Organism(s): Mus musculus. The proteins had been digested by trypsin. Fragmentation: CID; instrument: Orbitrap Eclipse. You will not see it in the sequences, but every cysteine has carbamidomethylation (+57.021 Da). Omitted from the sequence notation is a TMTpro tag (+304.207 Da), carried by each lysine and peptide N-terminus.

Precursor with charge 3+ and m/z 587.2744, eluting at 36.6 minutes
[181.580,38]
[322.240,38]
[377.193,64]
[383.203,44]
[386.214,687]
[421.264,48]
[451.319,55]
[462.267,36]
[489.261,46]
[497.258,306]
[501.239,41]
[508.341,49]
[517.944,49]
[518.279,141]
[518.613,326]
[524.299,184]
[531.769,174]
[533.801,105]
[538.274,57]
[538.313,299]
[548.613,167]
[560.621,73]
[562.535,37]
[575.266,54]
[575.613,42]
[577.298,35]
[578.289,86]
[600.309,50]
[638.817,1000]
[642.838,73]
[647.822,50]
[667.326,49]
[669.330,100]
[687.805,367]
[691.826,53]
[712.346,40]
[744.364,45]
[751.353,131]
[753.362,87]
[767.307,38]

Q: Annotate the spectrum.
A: 386.214 is y4+, 501.239 is y5+, 600.309 is y6+, 767.307 is y7+, 383.203 is b4++, 497.258 is b6++, 687.805 is b9++, 669.330 is y7-H3PO4+, 531.769 is b7-H3PO4++, 638.817 is b9-H3PO4++, 667.326 is b10-H3PO4++, 744.364 is b12-H3PO4++

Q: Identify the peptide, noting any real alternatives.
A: {"CSGRLDS(+79.97)VDGPGR": "99%"}

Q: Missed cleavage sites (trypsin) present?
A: Yes: after R4 (1 in all).

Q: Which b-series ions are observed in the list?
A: b4, b6 and b9.

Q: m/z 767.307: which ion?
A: Ion: y7+. m/z: 767.307. Corresponds to the last 7 residues (SVDGPGR), charge 1+.

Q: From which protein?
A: Tensin-3 (Tns3, Q5SSZ5), residues 739 to 751.